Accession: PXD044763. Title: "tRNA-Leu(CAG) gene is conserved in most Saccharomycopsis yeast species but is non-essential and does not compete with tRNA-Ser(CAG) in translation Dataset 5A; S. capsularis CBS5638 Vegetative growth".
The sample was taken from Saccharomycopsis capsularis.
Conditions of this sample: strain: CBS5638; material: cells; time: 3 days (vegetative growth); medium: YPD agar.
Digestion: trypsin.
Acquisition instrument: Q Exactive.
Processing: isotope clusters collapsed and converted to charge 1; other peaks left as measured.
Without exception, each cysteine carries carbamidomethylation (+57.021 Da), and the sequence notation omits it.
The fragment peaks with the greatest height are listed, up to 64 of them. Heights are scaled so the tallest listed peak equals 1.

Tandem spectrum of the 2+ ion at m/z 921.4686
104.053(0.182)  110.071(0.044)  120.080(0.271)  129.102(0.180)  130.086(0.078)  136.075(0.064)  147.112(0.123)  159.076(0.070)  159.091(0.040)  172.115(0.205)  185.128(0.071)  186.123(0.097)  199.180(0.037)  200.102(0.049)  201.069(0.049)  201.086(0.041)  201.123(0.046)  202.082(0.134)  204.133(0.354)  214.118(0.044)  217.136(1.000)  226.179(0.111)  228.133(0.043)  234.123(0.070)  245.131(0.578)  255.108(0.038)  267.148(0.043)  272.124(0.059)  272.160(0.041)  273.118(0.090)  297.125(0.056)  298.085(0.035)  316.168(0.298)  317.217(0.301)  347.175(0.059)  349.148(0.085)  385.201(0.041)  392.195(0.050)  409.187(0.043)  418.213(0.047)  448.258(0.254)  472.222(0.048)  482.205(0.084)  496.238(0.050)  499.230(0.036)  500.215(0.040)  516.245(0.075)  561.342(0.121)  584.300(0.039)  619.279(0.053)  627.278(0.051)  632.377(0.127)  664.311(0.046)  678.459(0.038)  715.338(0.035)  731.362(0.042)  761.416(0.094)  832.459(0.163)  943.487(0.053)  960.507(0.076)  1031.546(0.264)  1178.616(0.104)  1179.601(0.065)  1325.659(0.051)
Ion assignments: 147.112 is y1; 204.133 is y2; 317.217 is y3; 448.258 is y4; 561.342 is y5; 632.377 is y6; 761.416 is y7; 832.459 is y8; 960.507 is y9; 1031.546 is y10; 1178.616 is y11; 245.131 is b2; 316.168 is b3; 664.311 is b6; 129.102 is y1-H2O; 130.086 is y1-NH3; 186.123 is y2-H2O; 943.487 is y9-NH3; 499.230 is b5-H2O; 500.215 is b5-NH3; 217.136 is a2; 159.076 is internal AS; 185.128 is internal LA; 200.102 is internal AQ; 201.086 is internal AE; 202.082 is internal SN; 255.108 is internal ASN-H2O; 272.124 is internal AEA; 272.160 is internal LAS; 273.118 is internal ASN; 349.148 is internal SNF; 409.187 is internal NFF; 104.053 is imm(M); 120.080 is imm(F)
Plausible peptides: {"MLASNFFAQAEALMLGK": "99%"}
Formula: C83H132N20O23S2; Calculated mass: 1840.9216 Da; Precursor mass error: +0.6 ppm; Matched intensity: 76%; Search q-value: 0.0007; Measured neutral mass: 1840.923 Da; Residues whose order the peaks leave open: M1-L2, S4-F6